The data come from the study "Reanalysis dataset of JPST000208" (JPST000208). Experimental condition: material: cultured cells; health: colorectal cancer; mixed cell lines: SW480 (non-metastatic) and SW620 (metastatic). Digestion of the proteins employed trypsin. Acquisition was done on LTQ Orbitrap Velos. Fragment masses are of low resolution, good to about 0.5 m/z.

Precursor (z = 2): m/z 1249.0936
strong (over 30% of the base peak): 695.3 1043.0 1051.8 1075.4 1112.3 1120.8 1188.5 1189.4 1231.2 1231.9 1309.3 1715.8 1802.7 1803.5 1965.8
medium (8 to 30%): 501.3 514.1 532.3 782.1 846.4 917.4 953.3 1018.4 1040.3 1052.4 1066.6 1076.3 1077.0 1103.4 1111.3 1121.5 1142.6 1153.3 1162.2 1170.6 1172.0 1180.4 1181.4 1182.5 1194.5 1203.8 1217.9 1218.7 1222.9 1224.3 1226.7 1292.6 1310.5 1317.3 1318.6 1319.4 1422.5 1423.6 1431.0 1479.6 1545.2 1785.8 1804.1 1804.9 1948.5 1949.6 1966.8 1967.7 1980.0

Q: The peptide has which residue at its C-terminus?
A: Arginine, symbol R.

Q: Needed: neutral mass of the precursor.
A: Taking the proton mass 1.00728 off the m/z and then multiplying by 2 gives 2496.173 Da.

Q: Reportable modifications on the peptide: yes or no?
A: Yes. On the peptide: carbamidomethylation on C17.

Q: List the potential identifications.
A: TGVHHYSGNNIELGTAC(cam)GKYYR
Probability correct: 99%
Other possibilities: n/a

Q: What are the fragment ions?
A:
- y3, 501.3
- b5-H2O, 514.1
- b5, 532.3
- b6, 695.3
- b7, 782.1
- y6, 846.4
- y7, 917.4
- b9, 953.3
- y8, 1018.4
- y18-H2O++, 1043.0
- y18++, 1051.8
- y9, 1075.4
- y9 isotope, 1076.3
- y19++, 1120.8
- b11, 1180.4
- b11 isotope, 1181.4
- y10, 1188.5
- y10 isotope, 1189.4
- b12-NH3, 1292.6
- b12, 1309.3
- y11, 1317.3
- b13, 1422.5
- b13 isotope, 1423.6
- b14, 1479.6
- y15, 1715.8
- y16-NH3, 1785.8
- y16, 1802.7
- y16 isotope, 1803.5
- y17, 1965.8
- y17 isotope, 1966.8
- b19-NH3, 1980.0

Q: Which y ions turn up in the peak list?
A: y3, y6, y7, y8, y9, y10, y11, y15, y16, y17, y18 and y19.

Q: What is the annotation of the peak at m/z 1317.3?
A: You are looking at y11 at m/z 1317.3, which corresponds to the last 11 residues (ELGTACGKYYR), charge 1+.

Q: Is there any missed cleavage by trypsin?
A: 1, namely after K19.